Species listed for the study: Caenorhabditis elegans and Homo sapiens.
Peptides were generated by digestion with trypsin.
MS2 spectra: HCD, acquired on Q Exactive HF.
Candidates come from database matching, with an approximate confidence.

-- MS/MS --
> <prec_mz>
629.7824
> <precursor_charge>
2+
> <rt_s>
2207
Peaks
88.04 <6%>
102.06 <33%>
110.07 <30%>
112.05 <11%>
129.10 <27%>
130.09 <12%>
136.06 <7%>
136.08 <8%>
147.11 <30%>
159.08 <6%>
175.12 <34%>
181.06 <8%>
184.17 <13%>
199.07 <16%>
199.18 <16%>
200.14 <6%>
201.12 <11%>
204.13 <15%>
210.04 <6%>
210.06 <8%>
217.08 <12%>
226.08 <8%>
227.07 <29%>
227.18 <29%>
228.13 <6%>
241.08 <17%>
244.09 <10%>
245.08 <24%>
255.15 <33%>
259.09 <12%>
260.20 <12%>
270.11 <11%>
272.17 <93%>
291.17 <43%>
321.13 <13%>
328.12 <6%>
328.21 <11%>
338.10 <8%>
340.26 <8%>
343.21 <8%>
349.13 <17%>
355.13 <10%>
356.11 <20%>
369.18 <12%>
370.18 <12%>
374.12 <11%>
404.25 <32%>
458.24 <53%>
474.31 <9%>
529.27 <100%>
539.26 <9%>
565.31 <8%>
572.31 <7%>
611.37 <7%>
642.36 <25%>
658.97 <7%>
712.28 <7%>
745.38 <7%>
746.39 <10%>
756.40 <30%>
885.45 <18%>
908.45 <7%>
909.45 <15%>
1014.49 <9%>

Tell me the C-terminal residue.
The residue is arginine (R).

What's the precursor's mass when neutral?
(m/z − 1.00728) × 2 = 1257.550 Da.

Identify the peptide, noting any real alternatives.
  EDEENIAGEPR (99%)

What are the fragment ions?
175.12 is y1+ +R, 272.17 is y2+ +P, 458.24 is y4+ +GE, 529.27 is y5+ +A, 642.36 is y6+ +I, 756.40 is y7+ +N, 885.45 is y8+ +E, 1014.49 is y9+ +E, 245.08 is b2+ +ED, 374.12 is b3+ +E, 255.15 is y2-NH3+, 227.07 is b2-H2O+, 356.11 is b3-H2O+, 712.28 is b6-H2O+, 102.06 is a1+, 217.08 is a2+, 200.14 is internal NI-CO, 226.08 is internal EN-H2O, 228.13 is internal NI, 241.08 is internal EE-H2O, 244.09 is internal EN, 259.09 is internal EE, 88.04 is Imm-D

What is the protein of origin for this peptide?
Condensin complex subunit dpy-26 (dpy-26, G5EGE9, Caenorhabditis elegans), residues 188 to 198.

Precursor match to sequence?
The error is +2.3 ppm relative to the theoretical m/z of 629.7809.

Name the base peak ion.
The signal at m/z 529.27 corresponds to y5+, namely the last 5 residues (AGEPR), charge 1+.

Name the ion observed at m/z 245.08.
Peak m/z 245.08 -> b2+: the first 2 residues (ED), charge 1+.